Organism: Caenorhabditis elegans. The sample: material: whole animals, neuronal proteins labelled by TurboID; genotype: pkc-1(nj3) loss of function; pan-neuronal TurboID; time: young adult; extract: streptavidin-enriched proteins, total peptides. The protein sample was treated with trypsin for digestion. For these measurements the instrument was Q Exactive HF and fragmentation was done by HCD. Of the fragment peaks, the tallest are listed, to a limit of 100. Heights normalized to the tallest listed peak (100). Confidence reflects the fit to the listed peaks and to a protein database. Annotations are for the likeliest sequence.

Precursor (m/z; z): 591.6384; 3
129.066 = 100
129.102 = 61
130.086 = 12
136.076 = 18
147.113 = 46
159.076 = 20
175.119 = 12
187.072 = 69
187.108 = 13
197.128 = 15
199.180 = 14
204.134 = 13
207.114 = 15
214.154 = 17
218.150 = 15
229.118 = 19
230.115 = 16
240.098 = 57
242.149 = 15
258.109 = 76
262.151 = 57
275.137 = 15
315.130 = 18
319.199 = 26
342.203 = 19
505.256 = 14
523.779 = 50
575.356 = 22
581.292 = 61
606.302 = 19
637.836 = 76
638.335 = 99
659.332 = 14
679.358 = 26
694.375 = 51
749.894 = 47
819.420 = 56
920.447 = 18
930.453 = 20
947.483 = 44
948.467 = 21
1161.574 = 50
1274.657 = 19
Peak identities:
129.07 b2
129.10 y1-18
130.09 y1-17
147.11 y1
159.08 internal GE-28
187.07 internal GE
214.15 internal QI-28
218.15 y2
229.12 internal LD
230.12 a3
240.10 b3-18
242.15 internal QI
258.11 b3
315.13 internal GEQ
319.20 y3
342.20 internal ILD
523.78 y9^2
575.36 y5
581.29 y10^2
637.84 y11^2
638.34 y11^2 iso1
694.38 y12^2
749.89 y13-17^2
819.42 y7
930.45 y8-17
947.48 y8
1161.57 y10
1274.66 y11
Hits:
  AGEQILDVQEDKQTAK: 99%
Modifications: none | Calculated monoisotopic mass: 1771.8952 Da | Cleavages seen: 12 of 15 | Protein match: Eukaryotic translation initiation factor 3 subunit G (eif-3.G, Q19706) | Location: 105-120 | Taxon: Caenorhabditis elegans | Measured neutral mass: 1771.893 Da